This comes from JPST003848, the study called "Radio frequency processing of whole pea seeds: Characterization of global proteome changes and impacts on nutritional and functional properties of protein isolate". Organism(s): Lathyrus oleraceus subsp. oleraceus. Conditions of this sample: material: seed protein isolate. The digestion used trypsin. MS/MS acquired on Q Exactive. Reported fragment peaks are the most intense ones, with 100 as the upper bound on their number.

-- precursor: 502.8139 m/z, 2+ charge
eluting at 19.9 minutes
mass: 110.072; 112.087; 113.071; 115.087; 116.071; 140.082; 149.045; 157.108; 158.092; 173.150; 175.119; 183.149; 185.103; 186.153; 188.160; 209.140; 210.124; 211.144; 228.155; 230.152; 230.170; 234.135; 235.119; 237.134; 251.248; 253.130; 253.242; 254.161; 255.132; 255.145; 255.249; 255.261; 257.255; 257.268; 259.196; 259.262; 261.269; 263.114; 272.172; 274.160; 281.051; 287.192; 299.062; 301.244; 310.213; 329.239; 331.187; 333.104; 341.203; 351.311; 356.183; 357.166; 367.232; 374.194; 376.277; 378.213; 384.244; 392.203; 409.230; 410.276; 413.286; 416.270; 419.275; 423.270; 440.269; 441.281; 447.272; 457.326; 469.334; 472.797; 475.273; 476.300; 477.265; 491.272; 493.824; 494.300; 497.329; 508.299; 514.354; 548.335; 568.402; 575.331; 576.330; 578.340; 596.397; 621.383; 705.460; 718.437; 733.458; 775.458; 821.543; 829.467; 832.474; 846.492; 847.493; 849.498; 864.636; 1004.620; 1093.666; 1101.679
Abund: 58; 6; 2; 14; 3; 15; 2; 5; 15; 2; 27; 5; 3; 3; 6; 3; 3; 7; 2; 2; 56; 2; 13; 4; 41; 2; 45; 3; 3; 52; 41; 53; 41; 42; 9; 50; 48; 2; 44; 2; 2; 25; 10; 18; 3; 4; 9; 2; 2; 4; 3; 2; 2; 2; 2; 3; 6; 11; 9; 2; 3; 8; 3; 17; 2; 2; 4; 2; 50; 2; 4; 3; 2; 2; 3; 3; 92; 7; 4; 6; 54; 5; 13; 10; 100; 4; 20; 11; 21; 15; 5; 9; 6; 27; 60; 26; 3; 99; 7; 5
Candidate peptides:
1. [TMT6plex]-GPLVHPR - 0.99
PTMs: a TMT 6/10/11-plex tag on the N-terminus; Formula: C43[13C]4H78N13[15N]O10; Monoisotopic mass: 1003.6130 Da; Mass error: +0.3 ppm; Bond coverage: 6 of 6
Peaks accounted for: 596.397 is b4 | 1004.620 is p | 497.329 is b3 | 110.072 is Imm-H | 230.170 is tag ion | 568.402 is a4 | 255.145 is y2-NH3 | 469.334 is a3 | 272.172 is y2 | 175.119 is y1 | 287.192 is b1 | 733.458 is b5 | 705.460 is a5 | 158.092 is y1-NH3 | 718.437 is y6 | 392.203 is y3-NH3 | 409.230 is y3 | 259.196 is a1 | 508.299 is y4 | 384.244 is b2 | 112.087 is Imm-R-NH3 | 157.108 is y1-H2O | 447.272 is PLVH internal | 621.383 is y5 | 254.161 is y2-H2O | 310.213 is PLV internal | 494.300 is p-NH3^2 | 367.232 is b5^2 | 491.272 is y4-NH3